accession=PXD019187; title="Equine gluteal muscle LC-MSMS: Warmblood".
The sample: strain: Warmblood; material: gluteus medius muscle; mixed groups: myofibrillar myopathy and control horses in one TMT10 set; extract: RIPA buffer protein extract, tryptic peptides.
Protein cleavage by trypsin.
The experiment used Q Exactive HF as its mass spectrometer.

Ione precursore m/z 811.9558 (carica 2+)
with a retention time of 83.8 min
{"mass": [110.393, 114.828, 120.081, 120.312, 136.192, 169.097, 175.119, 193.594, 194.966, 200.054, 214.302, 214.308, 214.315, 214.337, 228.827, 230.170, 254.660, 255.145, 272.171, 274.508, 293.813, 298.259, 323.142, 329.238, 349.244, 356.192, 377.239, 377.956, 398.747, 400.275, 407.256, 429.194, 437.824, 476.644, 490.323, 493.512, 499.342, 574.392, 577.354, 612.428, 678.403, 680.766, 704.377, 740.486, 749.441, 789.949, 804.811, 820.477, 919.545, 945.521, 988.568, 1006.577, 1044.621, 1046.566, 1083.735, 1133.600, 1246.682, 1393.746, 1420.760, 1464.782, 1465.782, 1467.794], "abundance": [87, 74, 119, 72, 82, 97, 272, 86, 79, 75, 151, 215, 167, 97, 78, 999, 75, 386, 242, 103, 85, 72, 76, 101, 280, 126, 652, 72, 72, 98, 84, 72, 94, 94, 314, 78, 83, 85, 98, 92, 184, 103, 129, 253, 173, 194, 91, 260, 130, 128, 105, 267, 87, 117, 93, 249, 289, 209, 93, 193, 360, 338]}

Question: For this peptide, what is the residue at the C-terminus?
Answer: Arginine [R].

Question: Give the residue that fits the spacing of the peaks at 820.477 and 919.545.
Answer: gap=99.068; residue=valine (V); residue mass=99.068

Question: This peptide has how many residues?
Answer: It has 13 residues.

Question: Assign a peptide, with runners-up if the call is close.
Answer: [+229.1629]-FLSTAAVSLMTPR
Posterior probability: 0.99

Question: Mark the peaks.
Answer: imm F at 120.081 | y1 at 175.119 | intact tag at 230.170 | y2-NH3 at 255.145 | y2 at 272.171 | a1 at 349.244 | y3-NH3 at 356.192 | b1 at 377.239 | b2 at 490.323 | b3 at 577.354 | b4 at 678.403 | y6 at 704.377 | b5 at 749.441 | b6 at 820.477 | b7 at 919.545 | y9 at 945.521 | b8-H2O at 988.568 | b8 at 1006.577 | y10 at 1046.566 | y11 at 1133.600 | y12 at 1246.682

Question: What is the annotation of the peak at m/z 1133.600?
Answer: That's y11 at m/z 1133.600, in other words the last 11 residues (STAAVSLMTPR), charge 1+.